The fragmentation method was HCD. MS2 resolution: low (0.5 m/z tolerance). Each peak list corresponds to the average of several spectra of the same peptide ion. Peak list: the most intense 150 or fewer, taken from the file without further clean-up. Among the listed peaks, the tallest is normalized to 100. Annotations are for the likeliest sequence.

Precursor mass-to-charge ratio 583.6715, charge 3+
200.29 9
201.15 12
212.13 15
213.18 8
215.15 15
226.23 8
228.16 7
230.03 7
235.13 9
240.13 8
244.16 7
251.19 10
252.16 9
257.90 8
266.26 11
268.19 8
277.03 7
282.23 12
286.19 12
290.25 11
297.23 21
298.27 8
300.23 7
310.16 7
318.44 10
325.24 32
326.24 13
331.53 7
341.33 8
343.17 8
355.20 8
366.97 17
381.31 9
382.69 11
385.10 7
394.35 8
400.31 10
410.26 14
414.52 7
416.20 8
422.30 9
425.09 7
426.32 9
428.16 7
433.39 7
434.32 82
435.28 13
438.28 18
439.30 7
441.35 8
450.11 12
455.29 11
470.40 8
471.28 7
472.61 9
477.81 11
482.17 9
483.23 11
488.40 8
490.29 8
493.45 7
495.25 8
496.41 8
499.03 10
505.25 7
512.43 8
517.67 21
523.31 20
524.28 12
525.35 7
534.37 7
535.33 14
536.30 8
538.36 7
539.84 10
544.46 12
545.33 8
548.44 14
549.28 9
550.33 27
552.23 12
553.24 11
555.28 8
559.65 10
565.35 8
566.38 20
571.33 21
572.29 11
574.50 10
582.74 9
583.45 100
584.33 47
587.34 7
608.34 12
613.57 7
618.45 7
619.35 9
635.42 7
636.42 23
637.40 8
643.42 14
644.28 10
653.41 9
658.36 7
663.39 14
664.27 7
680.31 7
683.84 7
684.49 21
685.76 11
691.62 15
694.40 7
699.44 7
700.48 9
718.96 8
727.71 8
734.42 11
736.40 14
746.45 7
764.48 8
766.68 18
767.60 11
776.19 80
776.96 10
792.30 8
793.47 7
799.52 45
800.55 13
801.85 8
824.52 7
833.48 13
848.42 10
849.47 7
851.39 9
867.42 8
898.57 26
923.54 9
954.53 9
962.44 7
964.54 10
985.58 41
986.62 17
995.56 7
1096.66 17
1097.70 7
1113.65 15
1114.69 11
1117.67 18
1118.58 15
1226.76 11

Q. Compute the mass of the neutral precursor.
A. Neutral mass: 1747.993 Da; formula: (m/z − 1.00728) × 3.

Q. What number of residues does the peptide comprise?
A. It contains 17 residues.

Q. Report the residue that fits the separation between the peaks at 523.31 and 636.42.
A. The difference is 113.11, which corresponds to leucine or isoleucine (L/I), residue mass 113.08.

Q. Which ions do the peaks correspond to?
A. 268.19 is a3; 325.24 is a4; 410.26 is b5; 426.32 is b9(2+); 493.45 is y9(2+); 523.31 is b6; 550.33 is y16(3+); 565.35 is y5; 636.42 is b7; 637.40 is b7 iso1; 684.49 is y6; 764.48 is b8; 776.19 is y15(2+); 799.52 is y7; 800.55 is y7 iso1; 824.52 is y16(2+); 898.57 is y8; 985.58 is y9; 986.62 is y9 iso1; 1113.65 is y10; 1114.69 is y10 iso1; 1226.76 is y11

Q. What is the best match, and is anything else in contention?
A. TPPGGLLQSVDL[+6.0201]HPAIK (prob. 0.99)

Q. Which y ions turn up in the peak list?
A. y5, y6, y7, y8, y9, y10, y11, y15 and y16.

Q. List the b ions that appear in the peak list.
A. b5, b6, b7, b8 and b9.